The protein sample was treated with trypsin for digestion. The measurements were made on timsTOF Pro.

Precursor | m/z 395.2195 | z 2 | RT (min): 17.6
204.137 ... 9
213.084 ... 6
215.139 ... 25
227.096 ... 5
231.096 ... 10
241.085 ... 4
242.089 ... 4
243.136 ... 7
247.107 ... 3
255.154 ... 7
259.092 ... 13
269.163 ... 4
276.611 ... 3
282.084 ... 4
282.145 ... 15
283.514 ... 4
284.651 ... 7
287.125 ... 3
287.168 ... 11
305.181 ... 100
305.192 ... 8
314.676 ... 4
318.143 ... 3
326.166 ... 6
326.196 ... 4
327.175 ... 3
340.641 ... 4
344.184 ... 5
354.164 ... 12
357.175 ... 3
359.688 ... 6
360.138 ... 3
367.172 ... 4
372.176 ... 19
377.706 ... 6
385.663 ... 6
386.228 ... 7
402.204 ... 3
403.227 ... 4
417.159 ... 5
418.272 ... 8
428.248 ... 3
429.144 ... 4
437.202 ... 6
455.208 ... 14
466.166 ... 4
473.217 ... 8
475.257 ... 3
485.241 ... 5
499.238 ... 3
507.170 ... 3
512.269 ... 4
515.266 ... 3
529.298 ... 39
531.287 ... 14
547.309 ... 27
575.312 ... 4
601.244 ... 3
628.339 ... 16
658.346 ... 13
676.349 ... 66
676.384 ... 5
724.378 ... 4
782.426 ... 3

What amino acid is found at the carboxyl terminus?
That is lysine (K).

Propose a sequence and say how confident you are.
IEEITGK (prob. 98%)

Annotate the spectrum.
204.137 -> y2; 215.139 -> a2; 231.096 -> internal EE-CO; 241.085 -> internal EE-H2O; 243.136 -> b2; 259.092 -> internal EE; 287.168 -> y3-H2O; 305.181 -> y3; 344.184 -> a3; 354.164 -> b3-H2O; 372.176 -> b3; 418.272 -> y4; 529.298 -> y5-H2O; 547.309 -> y5; 658.346 -> y6-H2O; 676.349 -> y6